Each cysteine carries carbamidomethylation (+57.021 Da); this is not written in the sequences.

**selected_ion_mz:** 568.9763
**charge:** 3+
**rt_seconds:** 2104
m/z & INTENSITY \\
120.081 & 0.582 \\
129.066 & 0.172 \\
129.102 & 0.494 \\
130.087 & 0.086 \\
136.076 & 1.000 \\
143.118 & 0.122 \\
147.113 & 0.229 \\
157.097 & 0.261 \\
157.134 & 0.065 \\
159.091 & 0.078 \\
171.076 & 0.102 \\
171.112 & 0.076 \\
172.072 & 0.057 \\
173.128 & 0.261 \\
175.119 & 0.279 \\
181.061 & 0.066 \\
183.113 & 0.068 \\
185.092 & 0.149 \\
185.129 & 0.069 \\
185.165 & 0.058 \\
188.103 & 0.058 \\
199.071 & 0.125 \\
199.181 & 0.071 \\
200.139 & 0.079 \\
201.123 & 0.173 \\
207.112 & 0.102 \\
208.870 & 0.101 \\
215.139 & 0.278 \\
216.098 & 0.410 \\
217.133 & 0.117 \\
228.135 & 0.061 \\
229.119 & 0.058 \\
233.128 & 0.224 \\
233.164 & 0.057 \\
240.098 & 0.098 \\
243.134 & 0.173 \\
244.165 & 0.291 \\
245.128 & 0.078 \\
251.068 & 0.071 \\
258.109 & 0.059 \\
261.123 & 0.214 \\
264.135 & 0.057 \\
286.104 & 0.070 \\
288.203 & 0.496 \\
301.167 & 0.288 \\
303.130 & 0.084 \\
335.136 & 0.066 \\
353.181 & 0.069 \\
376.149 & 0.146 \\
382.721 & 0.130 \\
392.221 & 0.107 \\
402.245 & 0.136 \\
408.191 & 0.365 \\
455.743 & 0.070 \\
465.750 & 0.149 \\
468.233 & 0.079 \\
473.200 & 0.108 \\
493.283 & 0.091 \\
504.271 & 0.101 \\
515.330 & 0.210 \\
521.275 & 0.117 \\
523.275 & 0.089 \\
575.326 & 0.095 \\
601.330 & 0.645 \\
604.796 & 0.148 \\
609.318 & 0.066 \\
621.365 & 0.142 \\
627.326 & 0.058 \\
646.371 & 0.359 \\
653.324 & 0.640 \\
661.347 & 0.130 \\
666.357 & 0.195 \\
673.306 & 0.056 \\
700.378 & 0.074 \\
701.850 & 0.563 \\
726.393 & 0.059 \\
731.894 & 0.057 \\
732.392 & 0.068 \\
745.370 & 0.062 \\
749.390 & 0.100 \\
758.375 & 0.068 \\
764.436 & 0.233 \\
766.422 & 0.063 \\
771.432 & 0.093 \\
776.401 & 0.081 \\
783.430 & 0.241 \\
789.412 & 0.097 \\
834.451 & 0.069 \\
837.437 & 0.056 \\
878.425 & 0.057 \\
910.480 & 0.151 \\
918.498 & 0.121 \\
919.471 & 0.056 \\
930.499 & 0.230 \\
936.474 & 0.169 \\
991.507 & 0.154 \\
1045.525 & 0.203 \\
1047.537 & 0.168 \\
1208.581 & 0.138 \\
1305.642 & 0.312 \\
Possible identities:
1. IESSLKEFGIPTDLR (99%)
Mods: none; Calculated mass: 1703.9094 Da; Matched intensity: 21%; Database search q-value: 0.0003; Observed mass: 1703.907 Da; Order not fixed by the main ion series: I1-E2, S3-K6, T12-D13
Fragment ions: 601.33 (y5); 120.08 (F immonium); 288.20 (y2); 301.17 (y5 2+); 175.12 (y1); 215.14 (a2); 243.13 (b2); 1047.54 (y9); 991.51 (b9); 918.50 (y8); 504.27 (y4); 771.43 (y7); 732.39 (y13 2+ isotope); 731.89 (y13 2+)

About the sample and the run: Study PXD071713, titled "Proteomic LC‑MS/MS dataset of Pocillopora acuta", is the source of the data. Source species: Pocillopora acuta. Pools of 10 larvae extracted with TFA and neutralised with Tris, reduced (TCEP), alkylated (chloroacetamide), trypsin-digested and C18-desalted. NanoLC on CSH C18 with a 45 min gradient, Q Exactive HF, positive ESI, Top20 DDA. enzyme=trypsin. These are HCD spectra acquired on Q Exactive HF.